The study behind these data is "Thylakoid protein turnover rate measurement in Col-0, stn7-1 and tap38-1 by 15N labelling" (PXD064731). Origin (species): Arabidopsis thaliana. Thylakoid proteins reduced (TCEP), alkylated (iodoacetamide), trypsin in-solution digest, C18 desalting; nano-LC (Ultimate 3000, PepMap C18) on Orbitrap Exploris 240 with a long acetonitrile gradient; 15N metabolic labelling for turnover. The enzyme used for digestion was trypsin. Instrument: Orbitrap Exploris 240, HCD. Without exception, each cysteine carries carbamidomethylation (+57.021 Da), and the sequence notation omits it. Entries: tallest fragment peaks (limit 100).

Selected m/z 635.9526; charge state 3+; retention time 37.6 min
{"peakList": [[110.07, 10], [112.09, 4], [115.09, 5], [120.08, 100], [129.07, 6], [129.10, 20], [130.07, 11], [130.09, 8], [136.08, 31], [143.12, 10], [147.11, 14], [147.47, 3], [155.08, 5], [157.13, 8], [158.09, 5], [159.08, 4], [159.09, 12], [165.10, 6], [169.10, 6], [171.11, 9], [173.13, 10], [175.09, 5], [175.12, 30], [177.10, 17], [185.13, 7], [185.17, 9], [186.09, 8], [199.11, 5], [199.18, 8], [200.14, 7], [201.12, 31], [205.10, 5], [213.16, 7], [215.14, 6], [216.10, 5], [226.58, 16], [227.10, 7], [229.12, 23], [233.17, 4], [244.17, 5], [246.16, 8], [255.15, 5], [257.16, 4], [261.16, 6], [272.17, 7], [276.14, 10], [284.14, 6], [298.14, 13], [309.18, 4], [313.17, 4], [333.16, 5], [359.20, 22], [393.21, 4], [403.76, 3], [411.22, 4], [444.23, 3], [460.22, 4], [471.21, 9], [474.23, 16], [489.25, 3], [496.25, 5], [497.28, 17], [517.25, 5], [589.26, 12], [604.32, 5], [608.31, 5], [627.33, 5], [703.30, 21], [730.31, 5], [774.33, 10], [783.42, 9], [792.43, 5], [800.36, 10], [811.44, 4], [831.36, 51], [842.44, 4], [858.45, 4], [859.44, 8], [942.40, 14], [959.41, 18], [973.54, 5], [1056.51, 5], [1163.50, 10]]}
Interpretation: VESSGPWGFQGANDDSPR (confident, 99%)
Mods: none; Monoisotopic mass: 1904.8289 Da; Bond coverage: 12 of 17; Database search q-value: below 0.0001
Peak identities: F immonium at 120.08, y8 at 831.36, a2 at 201.12, y1 at 175.12, b2 at 229.12, y3 at 359.20, y6 at 703.30, y9 at 959.41, int GF-28 at 177.10, y4 at 474.23, y9-17 at 942.40, b3-18 at 298.14, W immonium at 159.09, y5 at 589.26, int FQ at 276.14, y11 at 1163.50, y7 at 774.33, b8 at 800.36, y9-18^2 at 471.21, int QG at 186.09, y2 at 272.17, int PW at 284.14, int GA at 129.07, int GP at 155.08, y2-17 at 255.15, y1-17 at 158.09, int GF at 205.10, int GFQ at 333.16, R-17 immonium at 112.09